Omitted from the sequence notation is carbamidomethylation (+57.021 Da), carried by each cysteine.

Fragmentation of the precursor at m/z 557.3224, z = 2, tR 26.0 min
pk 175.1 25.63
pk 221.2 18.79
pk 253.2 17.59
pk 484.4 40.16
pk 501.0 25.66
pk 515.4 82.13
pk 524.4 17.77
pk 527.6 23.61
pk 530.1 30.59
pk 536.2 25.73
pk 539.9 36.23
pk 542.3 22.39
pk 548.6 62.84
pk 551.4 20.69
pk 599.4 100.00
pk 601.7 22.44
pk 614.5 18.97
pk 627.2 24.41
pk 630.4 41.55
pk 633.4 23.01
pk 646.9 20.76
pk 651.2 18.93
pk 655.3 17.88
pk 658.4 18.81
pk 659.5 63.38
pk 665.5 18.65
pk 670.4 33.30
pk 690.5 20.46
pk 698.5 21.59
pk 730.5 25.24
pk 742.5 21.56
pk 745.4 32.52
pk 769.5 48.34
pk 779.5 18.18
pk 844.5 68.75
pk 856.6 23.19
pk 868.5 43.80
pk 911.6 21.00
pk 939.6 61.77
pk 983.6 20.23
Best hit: IRVDDVAVAR
ID confidence: firm
Calculated monoisotopic mass: 1112.6302 Da; Bond coverage: 9 of 9; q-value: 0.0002; Precursor neutral mass: 1112.630 Da; Order not fixed by the main ion series: none
Interpreted peaks: 599.4 b5; 515.4 y5; 844.5 y8; 548.6 parent-H2O²⁺; 939.6 b9; 769.5 b7; 868.5 b8; 630.4 y6; 484.4 b4; 745.4 y7; 501.0 y9²⁺; 175.1 y1; 698.5 b6; 911.6 a9; 983.6 y9-NH3; 253.2 b2-NH3

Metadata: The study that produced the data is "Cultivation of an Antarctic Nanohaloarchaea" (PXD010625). Conditions of this sample: run type: fraction series; organism: Candidatus Nanohaloarchaeum antarcticus with Halorubrum lacusprofundi (enrichment co-culture); material: cells (whole cell protein extract); extract: SDS-PAGE gel slice, in-gel trypsin digest; fraction: gel slice 52-95 kDa. Digested with trypsin. Source instrument: Orbitrap Fusion Lumos. The fragment scans are low resolution (about ±0.5 m/z).